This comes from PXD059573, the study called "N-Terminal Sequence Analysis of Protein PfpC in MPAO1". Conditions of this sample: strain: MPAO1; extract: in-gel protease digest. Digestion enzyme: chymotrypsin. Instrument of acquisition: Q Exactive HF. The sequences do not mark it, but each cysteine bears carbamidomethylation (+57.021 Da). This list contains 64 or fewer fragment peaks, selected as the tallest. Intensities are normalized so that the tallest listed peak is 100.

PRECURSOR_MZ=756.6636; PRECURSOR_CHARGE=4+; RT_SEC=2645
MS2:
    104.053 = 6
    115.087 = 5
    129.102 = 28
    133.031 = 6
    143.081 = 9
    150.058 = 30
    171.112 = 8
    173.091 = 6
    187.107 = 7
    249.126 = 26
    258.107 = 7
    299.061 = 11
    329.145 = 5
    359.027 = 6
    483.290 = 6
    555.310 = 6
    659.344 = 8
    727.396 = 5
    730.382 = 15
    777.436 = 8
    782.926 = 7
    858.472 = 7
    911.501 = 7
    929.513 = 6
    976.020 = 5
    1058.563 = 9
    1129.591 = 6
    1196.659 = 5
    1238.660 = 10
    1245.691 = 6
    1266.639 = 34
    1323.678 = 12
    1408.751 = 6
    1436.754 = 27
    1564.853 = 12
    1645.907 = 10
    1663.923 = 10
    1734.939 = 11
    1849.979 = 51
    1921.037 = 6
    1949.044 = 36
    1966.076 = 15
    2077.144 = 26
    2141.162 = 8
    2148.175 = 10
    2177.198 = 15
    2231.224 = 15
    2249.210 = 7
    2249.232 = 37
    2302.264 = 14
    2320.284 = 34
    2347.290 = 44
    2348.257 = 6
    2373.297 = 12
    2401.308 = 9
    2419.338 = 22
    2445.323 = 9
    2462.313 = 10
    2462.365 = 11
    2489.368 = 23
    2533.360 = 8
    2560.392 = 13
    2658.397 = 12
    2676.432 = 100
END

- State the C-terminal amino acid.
  It is methionine (M).

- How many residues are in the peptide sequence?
  Length: 31 residues.

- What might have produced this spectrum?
  RSGSATVAKAEAHGLKVADVKTAVAAADVVM
Reliability: confident, 99%
Close rivals: none close

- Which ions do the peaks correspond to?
  y1 150.06; y2 249.13; y20 1966.08; b7 659.34; b8 730.38; b9 858.47; b10 929.51; b11 1058.56; b12 1129.59; b13 1266.64; b14 1323.68; b15 1436.75; b16 1564.85; b16^2 782.93; b17 1663.92; b17^3 555.31; b18 1734.94; b19 1849.98; b20 1949.04; b21 2077.14; b23 2249.23; b25 2419.34; b26^2 1245.69; b28 2676.43; y24-H2O 2347.29; y24-NH3 2348.26; b10-H2O 911.50; b17-H2O 1645.91; b23-H2O 2231.22; b25-H2O 2401.31; b28-H2O 2658.40; a13 1238.66; a15 1408.75; int. AA-CO 115.09; int. AA 143.08; int. VA 171.11; int. AT 173.09; int. AAD 258.11; int. AAAD 329.15; imm M 104.05

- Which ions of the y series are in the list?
  y1, y2 and y20.